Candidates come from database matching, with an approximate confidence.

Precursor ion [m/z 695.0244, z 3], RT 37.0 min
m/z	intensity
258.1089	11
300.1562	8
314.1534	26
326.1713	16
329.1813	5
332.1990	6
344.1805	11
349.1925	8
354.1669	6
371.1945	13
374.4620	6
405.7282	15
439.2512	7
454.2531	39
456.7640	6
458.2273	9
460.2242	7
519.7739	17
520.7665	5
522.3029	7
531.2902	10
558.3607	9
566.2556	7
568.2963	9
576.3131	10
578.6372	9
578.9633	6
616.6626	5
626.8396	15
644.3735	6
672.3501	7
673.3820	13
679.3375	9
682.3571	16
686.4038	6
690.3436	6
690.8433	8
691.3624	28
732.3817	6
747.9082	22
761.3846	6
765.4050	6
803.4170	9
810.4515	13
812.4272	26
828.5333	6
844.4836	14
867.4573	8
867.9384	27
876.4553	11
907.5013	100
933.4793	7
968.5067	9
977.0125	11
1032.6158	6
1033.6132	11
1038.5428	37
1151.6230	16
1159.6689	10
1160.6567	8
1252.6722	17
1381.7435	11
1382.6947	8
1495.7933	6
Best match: MSLQEIETLMPHDLINAK
Chance of being right: 0.99
PTMs: none
Formula: C90H151N23O29S2
Theoretical neutral mass: 2082.0489 Da
Error: +1.2 ppm
Backbone bonds with an ion: 11 of 17
Source protein: DNA-directed RNA polymerase subunit beta (rpoB, Q1D7U3)
Organism: Myxococcus xanthus
Order not shown by the fragments: M1-Q4, N16-K18
Matched peaks: 332.1990 -> y3+ | 558.3607 -> y5+ | 673.3820 -> y6+ | 810.4515 -> y7+ | 405.7282 -> y7++ | 907.5013 -> y8+ | 454.2531 -> y8++ | 1038.5428 -> y9+ | 519.7739 -> y9++ | 1151.6230 -> y10+ | 576.3131 -> y10++ | 1252.6722 -> y11+ | 626.8396 -> y11++ | 691.3624 -> y12++ | 747.9082 -> y13++ | 812.4272 -> y14++ | 460.2242 -> b4+ | 682.3571 -> y12-H2O++ | 803.4170 -> y14-H2O++ | 867.4573 -> y15-H2O++ | 314.1534 -> b3-H2O+ | 867.9384 -> b15-NH3++ | 258.1089 -> internal QE | 326.1713 -> internal IET-H2O | 329.1813 -> internal SLQ | 344.1805 -> internal IET | 371.1945 -> internal LQE | 458.2273 -> internal SLQE

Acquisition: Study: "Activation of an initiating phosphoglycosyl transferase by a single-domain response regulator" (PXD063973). Taxonomy: Myxococcus xanthus DK 1622. Sample details: strain: DK1622 background; material: cells. Protease: trypsin. Fragmentation: HCD; instrument: Orbitrap Exploris 480.